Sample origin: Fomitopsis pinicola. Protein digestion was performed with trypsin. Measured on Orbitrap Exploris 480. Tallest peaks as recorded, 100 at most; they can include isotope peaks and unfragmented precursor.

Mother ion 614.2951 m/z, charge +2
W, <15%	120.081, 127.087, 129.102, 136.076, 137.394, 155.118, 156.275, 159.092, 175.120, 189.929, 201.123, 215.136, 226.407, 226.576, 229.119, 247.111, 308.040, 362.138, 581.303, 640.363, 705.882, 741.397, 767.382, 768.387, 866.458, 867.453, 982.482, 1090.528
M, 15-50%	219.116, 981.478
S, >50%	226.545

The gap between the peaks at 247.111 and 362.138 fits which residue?
gap=115.027; residue=aspartate (D); residue mass=115.027

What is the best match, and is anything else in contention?
M[Oxidation]VDVWTSFAR
Posterior probability: 0.99

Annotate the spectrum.
175.120  y1
581.303  y5
767.382  y6
866.458  y7
981.478  y8
247.111  b2
362.138  b3
219.116  a2
120.081  imm(F)
159.092  imm(W)
768.387  y6 iso1
982.482  y8 iso1

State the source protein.
Carboxylic ester hydrolase (FOMPIDRAFT_53549, S8EBB6, Fomitopsis schrenkii), residues 582 to 591 (not unique: other genes encoding it, 1).

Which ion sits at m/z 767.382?
The peak at m/z 767.382 comes from y6, that is, the last 6 residues (WTSFAR), charge 1+.